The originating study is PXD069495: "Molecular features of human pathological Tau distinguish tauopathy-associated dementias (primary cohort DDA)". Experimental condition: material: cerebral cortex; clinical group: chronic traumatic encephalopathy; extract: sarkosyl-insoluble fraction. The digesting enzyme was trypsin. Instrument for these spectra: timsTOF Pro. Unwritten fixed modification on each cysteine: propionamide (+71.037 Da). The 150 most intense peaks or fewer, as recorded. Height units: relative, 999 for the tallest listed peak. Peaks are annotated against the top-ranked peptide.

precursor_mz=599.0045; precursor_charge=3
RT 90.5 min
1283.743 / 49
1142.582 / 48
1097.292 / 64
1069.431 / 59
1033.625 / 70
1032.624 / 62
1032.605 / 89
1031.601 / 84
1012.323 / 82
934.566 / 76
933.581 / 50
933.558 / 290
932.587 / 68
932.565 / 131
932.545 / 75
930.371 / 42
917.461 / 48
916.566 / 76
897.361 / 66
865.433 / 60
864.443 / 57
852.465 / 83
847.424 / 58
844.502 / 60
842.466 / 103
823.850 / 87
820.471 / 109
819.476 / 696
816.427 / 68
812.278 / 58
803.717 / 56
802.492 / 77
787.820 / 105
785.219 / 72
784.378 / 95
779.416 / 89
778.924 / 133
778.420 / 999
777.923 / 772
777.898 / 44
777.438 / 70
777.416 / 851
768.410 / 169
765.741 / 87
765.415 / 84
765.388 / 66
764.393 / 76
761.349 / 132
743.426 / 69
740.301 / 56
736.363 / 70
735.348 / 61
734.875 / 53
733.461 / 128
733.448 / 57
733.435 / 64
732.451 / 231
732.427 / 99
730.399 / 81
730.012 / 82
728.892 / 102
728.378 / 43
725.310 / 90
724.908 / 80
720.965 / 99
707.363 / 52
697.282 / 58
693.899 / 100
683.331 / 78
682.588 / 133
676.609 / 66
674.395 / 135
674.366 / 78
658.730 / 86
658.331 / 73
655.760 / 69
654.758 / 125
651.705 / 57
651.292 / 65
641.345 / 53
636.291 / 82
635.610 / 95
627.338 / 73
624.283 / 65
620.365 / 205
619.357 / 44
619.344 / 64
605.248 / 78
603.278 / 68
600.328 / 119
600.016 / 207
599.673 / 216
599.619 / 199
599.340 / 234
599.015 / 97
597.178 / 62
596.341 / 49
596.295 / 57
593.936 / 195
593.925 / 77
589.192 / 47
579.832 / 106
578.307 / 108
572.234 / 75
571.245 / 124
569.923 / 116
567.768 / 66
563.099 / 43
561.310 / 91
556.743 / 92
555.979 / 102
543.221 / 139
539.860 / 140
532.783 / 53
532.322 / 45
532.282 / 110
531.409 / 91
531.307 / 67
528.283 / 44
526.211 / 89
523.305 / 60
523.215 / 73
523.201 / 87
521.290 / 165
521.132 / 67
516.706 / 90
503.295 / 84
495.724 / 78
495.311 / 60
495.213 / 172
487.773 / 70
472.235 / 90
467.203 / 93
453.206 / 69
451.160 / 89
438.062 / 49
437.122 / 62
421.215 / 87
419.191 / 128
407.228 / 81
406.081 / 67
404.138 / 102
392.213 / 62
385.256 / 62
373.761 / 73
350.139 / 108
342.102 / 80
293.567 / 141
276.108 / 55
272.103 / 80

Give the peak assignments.
y3 385.256 | y4 532.322 | y5 619.344 | y6 732.451 | y7 819.476 | y8 932.565 | y12++ 728.892 | y13++ 777.416 | y14+++ 561.310 | b5 627.338 | b6 764.393 | b9++ 532.282 | y13-H2O++ 768.410 | b10-H2O++ 579.832 | b9++ isotope 532.783 | y6 isotope 733.448 | y6 isotope 733.461 | y13++ isotope 777.923 | y13++ 2nd isotope 778.420 | y13++ 3rd isotope 778.924

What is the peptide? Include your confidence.
1. IKPCNHVLSLSFPIR (near certain, 99%)